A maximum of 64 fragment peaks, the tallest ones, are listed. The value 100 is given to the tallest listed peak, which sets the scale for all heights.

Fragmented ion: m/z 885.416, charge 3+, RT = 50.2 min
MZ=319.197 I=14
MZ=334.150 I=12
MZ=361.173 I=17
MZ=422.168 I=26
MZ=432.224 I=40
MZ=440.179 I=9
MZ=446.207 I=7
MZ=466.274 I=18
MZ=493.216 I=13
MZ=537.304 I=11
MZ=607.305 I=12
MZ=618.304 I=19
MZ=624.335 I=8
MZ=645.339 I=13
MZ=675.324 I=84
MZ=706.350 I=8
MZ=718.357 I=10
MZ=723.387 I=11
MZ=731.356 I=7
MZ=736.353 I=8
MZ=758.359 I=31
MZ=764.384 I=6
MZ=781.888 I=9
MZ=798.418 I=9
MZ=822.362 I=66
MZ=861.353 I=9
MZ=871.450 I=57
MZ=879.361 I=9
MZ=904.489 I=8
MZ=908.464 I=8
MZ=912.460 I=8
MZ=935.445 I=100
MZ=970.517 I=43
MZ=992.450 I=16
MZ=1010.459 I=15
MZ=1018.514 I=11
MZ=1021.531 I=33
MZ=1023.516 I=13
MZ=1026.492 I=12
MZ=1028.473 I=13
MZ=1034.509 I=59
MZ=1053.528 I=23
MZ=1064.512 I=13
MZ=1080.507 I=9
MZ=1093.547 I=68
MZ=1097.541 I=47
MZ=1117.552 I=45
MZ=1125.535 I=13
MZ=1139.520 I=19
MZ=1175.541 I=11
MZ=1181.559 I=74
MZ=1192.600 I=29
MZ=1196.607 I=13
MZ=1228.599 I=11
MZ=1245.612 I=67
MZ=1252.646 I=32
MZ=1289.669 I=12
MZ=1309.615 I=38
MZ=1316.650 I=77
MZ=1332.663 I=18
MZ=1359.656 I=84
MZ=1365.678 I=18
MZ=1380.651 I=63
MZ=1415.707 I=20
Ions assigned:
422.17: b3-H2O
432.22: y4
440.18: b3
446.21: internal-VAQM[+15.9949]
493.22: b4-H2O
618.30: y5
675.32: y6
731.36: y13-H2O 2+
758.36: y7-CH4SO
822.36: y7
871.45: y8-CH4SO
912.46: y16-NH3 2+
935.45: y8
970.52: y9-CH4SO
1010.46: b9-H2O
1028.47: b9
1034.51: y9
1117.55: y10-CH4SO
1175.54: b10
1181.56: y10
1245.61: y11-CH4SO
1309.62: y11
1316.65: y12-CH4SO
1380.65: y12
Peptide call: EYFADSTTLFVAQM[+15.9949]VLM[+15.9949]GWAEGR
Chance of being right: 99%
Modified residues: oxidation on M14 and oxidation on M17; Formula: C119H176N28O37S2; Matched intensity: 58%; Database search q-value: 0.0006; Stretches of unproven order: E1-F3, A4-L9, A20-R23

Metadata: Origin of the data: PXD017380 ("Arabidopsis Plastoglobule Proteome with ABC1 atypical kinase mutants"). Species of origin: Arabidopsis thaliana. Conditions of this sample: strain: Col-0; time: 2.5 weeks growth; medium: soil, 16 hour photoperiod. enzyme=trypsin. The peptides were measured on Q Exactive.